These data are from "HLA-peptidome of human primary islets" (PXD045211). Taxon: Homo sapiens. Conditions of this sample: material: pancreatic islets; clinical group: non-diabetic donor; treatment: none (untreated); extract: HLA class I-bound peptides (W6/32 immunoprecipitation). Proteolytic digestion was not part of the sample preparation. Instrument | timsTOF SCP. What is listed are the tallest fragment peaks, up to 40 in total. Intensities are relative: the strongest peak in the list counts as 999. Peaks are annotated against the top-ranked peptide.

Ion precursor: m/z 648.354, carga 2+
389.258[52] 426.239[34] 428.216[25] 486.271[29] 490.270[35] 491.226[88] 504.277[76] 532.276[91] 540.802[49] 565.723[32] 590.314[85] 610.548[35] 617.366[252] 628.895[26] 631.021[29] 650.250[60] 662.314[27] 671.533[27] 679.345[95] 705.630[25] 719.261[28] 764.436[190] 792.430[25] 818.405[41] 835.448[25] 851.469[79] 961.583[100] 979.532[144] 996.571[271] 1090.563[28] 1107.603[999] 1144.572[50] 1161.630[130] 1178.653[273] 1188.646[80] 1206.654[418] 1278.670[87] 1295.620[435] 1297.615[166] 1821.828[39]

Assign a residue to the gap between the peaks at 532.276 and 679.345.
The difference is 147.069, which corresponds to phenylalanine (F), residue mass 147.068.

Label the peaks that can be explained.
* 532.276 = y5
* 679.345 = y6 +F
* 792.430 = y7 +I
* 389.258 = b3 +KLF
* 504.277 = b4 +D
* 617.366 = b5 +I
* 764.436 = b6 +F
* 851.469 = b7 +S
* 426.239 = b7++
* 979.532 = b8 +Q
* 490.270 = b8++
* 1107.603 = b9 +Q
* 1206.654 = b10 +V
* 428.216 = y4-NH3
* 662.314 = y6-NH3
* 486.271 = b4-H2O
* 1090.563 = b9-NH3
* 1188.646 = b10-H2O
* 1178.653 = a10
* 491.226 = int(FSQQ)

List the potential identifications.
KLFDIFSQQVA
Reliability: almost certain

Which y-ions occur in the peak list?
y5, y6 and y7.